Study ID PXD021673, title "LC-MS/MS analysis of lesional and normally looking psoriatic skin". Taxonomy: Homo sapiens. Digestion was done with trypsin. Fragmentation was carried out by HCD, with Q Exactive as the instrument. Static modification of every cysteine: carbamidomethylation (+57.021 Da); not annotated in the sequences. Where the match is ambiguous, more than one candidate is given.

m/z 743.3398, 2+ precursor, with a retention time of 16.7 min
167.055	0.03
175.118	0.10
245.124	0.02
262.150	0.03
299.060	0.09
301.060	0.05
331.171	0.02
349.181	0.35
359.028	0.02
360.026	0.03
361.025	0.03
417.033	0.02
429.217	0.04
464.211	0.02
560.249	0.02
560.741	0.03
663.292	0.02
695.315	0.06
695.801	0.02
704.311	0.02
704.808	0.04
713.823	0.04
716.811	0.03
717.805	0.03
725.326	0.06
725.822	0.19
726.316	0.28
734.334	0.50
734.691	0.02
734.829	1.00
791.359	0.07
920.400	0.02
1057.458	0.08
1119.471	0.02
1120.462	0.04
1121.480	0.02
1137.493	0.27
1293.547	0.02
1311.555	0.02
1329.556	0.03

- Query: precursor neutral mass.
  M = (m/z − 1.00728) × 2 = 1484.665 Da.

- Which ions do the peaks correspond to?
  175.118 is y1, 262.150 is y2, 349.181 is y3, 464.211 is y4, 791.359 is y7, 920.400 is y8, 1057.458 is y9, 429.217 is b4, 695.315 is b6, 1137.493 is b10, 1311.555 is b12, 331.171 is y3-H2O, 1120.462 is b10-NH3, 560.249 is b10-H2O^2, 560.741 is b10-NH3^2, 1293.547 is b12-H2O, 245.124 is a3, 734.334 is precursor-H2O^2, 734.829 is precursor-NH3^2

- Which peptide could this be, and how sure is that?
  QGSRHEQAQDSSR
Confidence: very strong

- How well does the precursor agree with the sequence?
  The expected m/z is 743.3431, making the error -4.4 ppm.

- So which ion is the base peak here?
  For m/z 734.829, the assignment is precursor-NH3^2: the whole peptide after loss of ammonia.